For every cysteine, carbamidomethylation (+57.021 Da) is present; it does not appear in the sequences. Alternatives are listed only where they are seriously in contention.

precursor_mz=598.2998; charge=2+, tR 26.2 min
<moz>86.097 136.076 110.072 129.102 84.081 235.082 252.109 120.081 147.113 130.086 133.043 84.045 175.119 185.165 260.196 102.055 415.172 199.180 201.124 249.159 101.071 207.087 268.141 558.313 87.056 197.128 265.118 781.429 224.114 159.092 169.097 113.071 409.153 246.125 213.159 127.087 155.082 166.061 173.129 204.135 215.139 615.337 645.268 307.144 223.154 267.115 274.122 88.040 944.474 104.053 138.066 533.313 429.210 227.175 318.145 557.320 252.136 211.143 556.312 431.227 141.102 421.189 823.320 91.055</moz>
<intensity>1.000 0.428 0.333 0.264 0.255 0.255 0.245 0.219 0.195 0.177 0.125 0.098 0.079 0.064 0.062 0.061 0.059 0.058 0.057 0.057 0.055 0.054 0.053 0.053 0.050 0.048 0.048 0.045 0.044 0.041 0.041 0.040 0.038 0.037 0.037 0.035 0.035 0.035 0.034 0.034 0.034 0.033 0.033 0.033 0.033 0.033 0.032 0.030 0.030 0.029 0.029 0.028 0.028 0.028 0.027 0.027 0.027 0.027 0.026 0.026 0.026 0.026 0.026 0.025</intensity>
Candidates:
1) NHYTFCLLK (confident, 99%)
Modified residues: only the fixed ones; Formula: C55H82N14O14S; Backbone bonds with an ion: 6 of 8; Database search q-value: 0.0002; Measured neutral mass: 1194.585 Da
Interpreted peaks:
* 84.081 = immonium K-NH3
* 86.097 = immonium L/I
* 87.056 = a1
* 110.072 = immonium H
* 120.081 = immonium F
* 129.102 = y1-H2O
* 130.086 = y1-NH3
* 133.043 = immonium C(cam)
* 136.076 = immonium Y
* 147.113 = y1
* 199.180 = int(LL-CO)
* 224.114 = a2
* 227.175 = int(LL)
* 235.082 = b2-NH3
* 246.125 = int(CL-CO)
* 252.109 = b2
* 260.196 = y2
* 265.118 = int(YT)
* 274.122 = int(CL)
* 409.153 = int(TFC)
* 415.172 = b3
* 421.189 = int(FCL)
* 533.313 = y4
* 781.429 = y6
* 823.320 = b6

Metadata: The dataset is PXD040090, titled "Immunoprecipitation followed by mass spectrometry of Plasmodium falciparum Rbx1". Organism of origin: Plasmodium falciparum 3D7. Conditions of this sample: genotype: episomal PfRbx1-myc expression; treatment: Myc-Trap immunoprecipitation; extract: anti-Myc immunoprecipitate eluate. For digestion, trypsin was used. Fragment spectra were generated by HCD and measured on Q Exactive HF.